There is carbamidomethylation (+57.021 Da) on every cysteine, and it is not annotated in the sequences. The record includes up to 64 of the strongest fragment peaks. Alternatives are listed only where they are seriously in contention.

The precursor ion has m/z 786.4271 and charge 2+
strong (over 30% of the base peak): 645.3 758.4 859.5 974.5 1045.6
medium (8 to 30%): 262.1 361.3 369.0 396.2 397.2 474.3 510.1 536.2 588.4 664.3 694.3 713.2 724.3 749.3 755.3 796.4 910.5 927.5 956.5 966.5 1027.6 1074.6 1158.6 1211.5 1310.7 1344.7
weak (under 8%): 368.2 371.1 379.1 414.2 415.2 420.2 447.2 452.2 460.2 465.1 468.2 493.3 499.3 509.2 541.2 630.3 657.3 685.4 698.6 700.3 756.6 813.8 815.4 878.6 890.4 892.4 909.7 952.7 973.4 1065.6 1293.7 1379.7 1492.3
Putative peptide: LNGELADTLGNLVSR (very strong)
Molecular formula: C66H114N20O24
Calculated mass: 1570.8315 Da
Bonds covered: 11 of 14
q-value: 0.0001
Residues whose order the peaks leave open: L1-N2, G3-E4, S14-R15
Assignments:
y2: 262.1
y3: 361.3
y4: 474.3
y5: 588.4
y6: 645.3
y7: 758.4
y8: 859.5
y9: 974.5
y10: 1045.6
y11: 1158.6
y13: 1344.7
b4: 414.2
b7: 713.2
b9: 927.5
b12: 1211.5
b13: 1310.7
y10-H2O: 1027.6
b4-H2O: 396.2
b4-NH3: 397.2
b5-H2O: 509.2
b5-NH3: 510.1
b8-H2O: 796.4
b9-NH3: 910.5
b10-H2O: 966.5
b13-NH3: 1293.7
b14-H2O: 1379.7
a5: 499.3
a7: 685.4
y9-H2O or a10: 956.5

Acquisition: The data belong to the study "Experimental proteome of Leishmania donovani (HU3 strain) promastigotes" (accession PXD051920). Source species: Leishmania donovani. Experimental condition: strain: HU3; material: promastigote cells; time: mid-logarithmic growth phase; medium: RPMI with 10% fetal bovine serum and hemin. Enzyme used for proteolysis: trypsin. These spectra were measured on LTQ Orbitrap Velos. Low-resolution MS/MS; allow 0.5 m/z on fragment masses.